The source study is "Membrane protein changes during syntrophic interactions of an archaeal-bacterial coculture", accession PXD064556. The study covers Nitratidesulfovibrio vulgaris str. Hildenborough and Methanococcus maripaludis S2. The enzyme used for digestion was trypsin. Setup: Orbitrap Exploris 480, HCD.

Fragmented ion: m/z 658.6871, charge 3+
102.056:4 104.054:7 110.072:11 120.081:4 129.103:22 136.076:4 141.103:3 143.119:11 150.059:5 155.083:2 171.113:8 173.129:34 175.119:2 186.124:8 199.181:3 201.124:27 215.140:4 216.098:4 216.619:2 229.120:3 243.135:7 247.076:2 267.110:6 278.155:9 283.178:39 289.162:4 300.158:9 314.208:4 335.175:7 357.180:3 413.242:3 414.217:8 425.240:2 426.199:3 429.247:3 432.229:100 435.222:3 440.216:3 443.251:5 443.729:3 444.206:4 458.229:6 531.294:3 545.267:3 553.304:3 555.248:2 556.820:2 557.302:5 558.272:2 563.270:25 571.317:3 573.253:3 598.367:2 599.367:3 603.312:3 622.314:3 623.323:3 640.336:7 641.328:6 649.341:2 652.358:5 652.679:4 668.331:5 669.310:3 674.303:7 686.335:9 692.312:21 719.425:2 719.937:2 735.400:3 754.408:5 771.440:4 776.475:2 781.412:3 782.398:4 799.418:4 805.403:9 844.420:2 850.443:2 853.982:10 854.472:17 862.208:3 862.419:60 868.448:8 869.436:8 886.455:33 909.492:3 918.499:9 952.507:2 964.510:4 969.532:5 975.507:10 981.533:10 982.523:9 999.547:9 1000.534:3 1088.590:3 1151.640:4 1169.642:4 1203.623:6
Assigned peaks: 150.059 -> y(1) +M; 278.155 -> y(2) +K; 335.175 -> y(3) +G; 432.229 -> y(4) +P; 216.619 -> y(4)++; 563.270 -> y(5) +M; 692.312 -> y(6) +E; 805.403 -> y(7) +I; 862.419 -> y(8) +G; 975.507 -> y(9) +L; 1088.590 -> y(10) +L; 1203.623 -> y(11) +D; 201.124 -> b(2) +TV; 314.208 -> b(3) +L; 443.251 -> b(4) +E; 557.302 -> b(5) +N; 886.455 -> b(8) +TLD; 999.547 -> b(9) +L; 1169.642 -> b(11) +LG; 414.217 -> y(4)-H2O; 674.303 -> y(6)-H2O; 844.420 -> y(8)-H2O; 425.240 -> b(4)-H2O; 640.336 -> b(6)-H2O; 754.408 -> b(7)-NH3; 868.448 -> b(8)-H2O; 869.436 -> b(8)-NH3; 981.533 -> b(9)-H2O; 982.523 -> b(9)-NH3; 1151.640 -> b(11)-H2O; 173.129 -> a(2); 652.679 -> p-H2O+++; 143.119 -> LG-CO internal; 155.083 -> PG internal; 171.113 -> LG internal; 186.124 -> GK internal; 215.140 -> TL internal; 216.098 -> NT internal; 229.120 -> LD internal; 243.135 -> LE internal; 283.178 -> PGK internal; 300.158 -> GIE internal; 357.180 -> LEN internal; 413.242 -> LGIE internal; 458.229 -> LENT internal; 102.056 -> immonium E; 104.054 -> immonium M
ID: TVLENTLDLLGIEMPGKM
Confidence in the match: 0.99
Elemental formula: C86H148N20O28S2 | Error: +9.2 ppm | Bonds covered: 15 of 17 | Source protein: Arginine--tRNA ligase (argS, Q6LYG5) | Protein positions: 549-566 | Measured neutral mass: 1973.039 Da | Residues whose order the peaks leave open: T1-V2, T6-L7